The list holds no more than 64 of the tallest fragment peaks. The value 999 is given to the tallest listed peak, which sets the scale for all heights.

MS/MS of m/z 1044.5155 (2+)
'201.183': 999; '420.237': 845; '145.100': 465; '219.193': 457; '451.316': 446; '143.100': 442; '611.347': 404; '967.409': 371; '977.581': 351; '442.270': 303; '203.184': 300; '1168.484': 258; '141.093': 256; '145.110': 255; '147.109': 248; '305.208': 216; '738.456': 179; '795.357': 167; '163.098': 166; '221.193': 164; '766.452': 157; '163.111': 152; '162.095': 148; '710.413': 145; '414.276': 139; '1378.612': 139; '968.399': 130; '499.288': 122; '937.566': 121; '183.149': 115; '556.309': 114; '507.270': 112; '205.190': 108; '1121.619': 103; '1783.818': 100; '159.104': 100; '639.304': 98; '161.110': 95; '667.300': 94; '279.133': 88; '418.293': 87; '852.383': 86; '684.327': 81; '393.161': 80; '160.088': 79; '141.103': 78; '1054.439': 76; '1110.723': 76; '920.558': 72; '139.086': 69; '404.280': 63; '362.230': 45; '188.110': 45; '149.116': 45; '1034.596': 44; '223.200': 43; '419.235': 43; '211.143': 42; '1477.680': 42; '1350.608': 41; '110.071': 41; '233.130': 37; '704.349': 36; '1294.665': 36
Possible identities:
1. (itraq8)-DSC(cam)QGDSGGPLVC(cam)K(itraq8) (99%)
Modified residues: an iTRAQ 8-plex tag on the N-terminus, carbamidomethylation on C3, carbamidomethylation on C13 and an iTRAQ 8-plex tag on K14; Calculated monoisotopic mass: 2087.0237 Da; Intensity explained: 35%; Backbone bonds with an ion: 12 of 13; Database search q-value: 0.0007; Precursor neutral mass: 2087.016 Da
Assignments: 420.237 (b1) | 451.316 (y1) | 507.270 (b2) | 611.347 (y2) | 639.304 (a3) | 667.300 (b3) | 710.413 (y3) | 795.357 (b4) | 852.383 (b5) | 920.558 (y5) | 967.409 (b6) | 977.581 (y6) | 1034.596 (y7) | 1054.439 (b7) | 1121.619 (y8) | 1168.484 (b9) | 1378.612 (b11) | 1477.680 (b12)

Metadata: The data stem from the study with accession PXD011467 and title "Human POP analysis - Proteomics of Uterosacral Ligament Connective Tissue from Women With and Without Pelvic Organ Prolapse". Species: Homo sapiens. Conditions of this sample: material: uterosacral ligament connective tissue. The proteins had been digested by trypsin. The experiment used Q Exactive as its mass spectrometer.